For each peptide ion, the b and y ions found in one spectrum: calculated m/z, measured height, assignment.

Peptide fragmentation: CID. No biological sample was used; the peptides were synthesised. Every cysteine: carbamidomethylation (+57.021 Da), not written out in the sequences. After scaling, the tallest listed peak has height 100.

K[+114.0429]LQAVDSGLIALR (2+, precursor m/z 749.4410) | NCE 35
1323.763|8 [b12];
1255.737|6 [y12];
1210.679|6 [b11];
1142.653|80 [y11];
1139.642|16 [b10];
1026.558|8 [b9];
1014.594|83 [y10];
943.557|53 [y9];
913.474|2 [b8];
856.452|5 [b7];
844.489|100 [y8];
769.420|13 [b6];
729.462|39 [y7];
662.385|1 [b12++];
654.393|45 [b5];
642.430|14 [y6];
628.372|3 [y12++];
605.843|6 [b11++];
585.408|5 [y5];
571.830|2 [y11++];
555.325|19 [b4];
513.783|1 [b9++];
484.288|34 [b3];
472.324|15 [y4];
359.240|20 [y3];
356.229|29 [b2];
288.203|5 [y2]

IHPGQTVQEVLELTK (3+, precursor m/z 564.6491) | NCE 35
1089.569|2 [b10];
990.500|4 [b9];
959.541|100 [y8];
861.458|6 [b8];
831.482|50 [y7];
773.417|24 [b14++];
733.399|52 [b7];
722.893|18 [b13++];
721.398|19 [y13++];
702.440|32 [y6];
666.351|18 [b12++];
634.331|21 [b6];
603.371|48 [y5];
601.830|26 [b11++];
580.332|2 [y10++];
545.288|43 [b10++];
533.283|8 [b5];
529.808|6 [y9++];
495.754|37 [b9++];
490.287|27 [y4];
480.274|68 [y8++];
431.233|46 [b8++];
416.245|3 [y7++];
367.203|88 [b7++];
361.245|11 [y3];
351.723|3 [y6++];
317.669|6 [b6++];
302.189|1 [y5++];
251.150|10 [b2];
248.160|4 [y2]

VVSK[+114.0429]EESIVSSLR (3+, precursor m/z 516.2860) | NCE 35
986.515|6 [b8];
873.431|3 [b7];
786.399|3 [b6];
761.452|2 [y7];
724.391|2 [y12++];
686.870|1 [b12++];
674.857|100 [y11++];
674.420|2 [y6];
657.357|3 [b5];
631.341|2 [y10++];
630.328|1 [b11++];
586.812|7 [b10++];
561.336|38 [y5];
543.295|11 [b9++];
510.272|1 [y9++];
493.761|18 [b8++];
462.267|44 [y4];
437.219|1 [b7++];
393.703|1 [b6++];
381.229|2 [y7++];
375.235|11 [y3];
337.713|2 [y6++];
288.203|2 [y2];
286.176|1 [b3];
281.171|5 [y5++];
199.144|8 [b2]

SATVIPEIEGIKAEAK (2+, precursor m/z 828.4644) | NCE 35
1509.816|1 [b15];
1438.779|4 [b14];
1297.736|8 [y12];
1184.652|100 [y11];
1110.604|1 [b11];
1087.599|2 [y10];
958.557|3 [y9];
845.473|3 [y8];
811.456|1 [b8];
784.948|1 [y15++];
749.430|3 [y14++];
716.430|4 [y7];
698.372|3 [b7];
649.372|8 [y12++];
592.830|13 [y11++];
546.325|2 [y5];
472.277|5 [b5];
418.230|1 [y4];
359.193|6 [b4]

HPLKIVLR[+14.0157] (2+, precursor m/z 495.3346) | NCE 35
852.603|13 [y7];
801.535|3 [b7];
755.550|63 [y6];
688.450|2 [b6];
642.466|27 [y5];
589.382|2 [b5];
514.371|7 [y4];
426.805|100 [y7++];
401.287|6 [y3];
378.279|31 [y6++];
348.203|10 [b3];
344.729|1 [b6++];
321.737|1 [y5++];
302.219|4 [y2];
235.119|68 [b2];
189.135|5 [y1]

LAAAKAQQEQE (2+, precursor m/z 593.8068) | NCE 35
1073.522|2 [y10];
1039.553|7 [b10];
1002.485|16 [y9];
931.448|10 [y8];
911.495|38 [b9];
860.411|17 [y7];
782.452|36 [b8];
732.316|22 [y6];
661.279|11 [y5];
654.393|39 [b7];
537.265|9 [y10++];
533.220|30 [y4];
526.335|18 [b6];
520.280|100 [b10++];
501.746|36 [y9++];
466.228|1 [y8++];
456.251|11 [b9++];
455.298|18 [b5];
405.162|9 [y3];
391.730|1 [b8++];
327.700|4 [b7++];
327.203|13 [b4];
276.119|10 [y2];
256.166|10 [b3];
185.128|5 [b2]

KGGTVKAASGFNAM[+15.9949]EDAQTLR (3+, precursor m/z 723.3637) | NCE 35
1189.632|11 [b13];
1164.531|8 [y10];
1118.595|8 [b12];
1050.488|25 [y9];
1020.494|100 [y20++];
1004.552|17 [b11];
997.486|19 [b20++];
991.984|5 [y19++];
979.451|44 [y8];
940.944|8 [b19++];
912.949|6 [y17++];
890.420|21 [b18++];
863.415|8 [y16++];
857.484|8 [b10];
832.416|67 [y7];
826.391|13 [b17++];
800.462|6 [b9];
799.367|5 [y15++];
790.872|36 [b16++];
763.849|3 [y14++];
733.359|10 [b15++];
728.330|2 [y13++];
713.430|17 [b8];
703.373|75 [y6];
684.814|14 [y12++];
668.838|27 [b14++];
656.304|8 [y11++];
642.393|14 [b7];
595.320|29 [b13++];
588.346|48 [y5];
582.769|8 [y10++];
571.356|11 [b6];
559.801|13 [b12++];
525.748|6 [y9++];
517.309|21 [y4];
502.780|8 [b11++];
490.229|13 [y8++];
443.261|10 [b5];
429.246|3 [b10++];
416.712|3 [y7++];
400.735|3 [b9++];
389.251|17 [y3];
357.219|2 [b8++];
321.700|10 [b7++];
288.203|5 [y2];
259.158|2 [y4++];
243.145|2 [b3]

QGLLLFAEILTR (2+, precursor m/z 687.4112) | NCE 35
1098.656|12 [b10];
1075.651|29 [y9];
985.572|4 [b9];
962.567|50 [y8];
872.488|4 [b8];
849.483|100 [y7];
743.445|4 [b7];
702.414|50 [y6];
672.408|8 [b6];
631.377|42 [y5];
623.382|4 [y11++];
525.340|25 [b5];
502.335|12 [y4];
412.255|8 [b4];
389.251|12 [y3];
299.171|17 [b3];
276.167|12 [y2]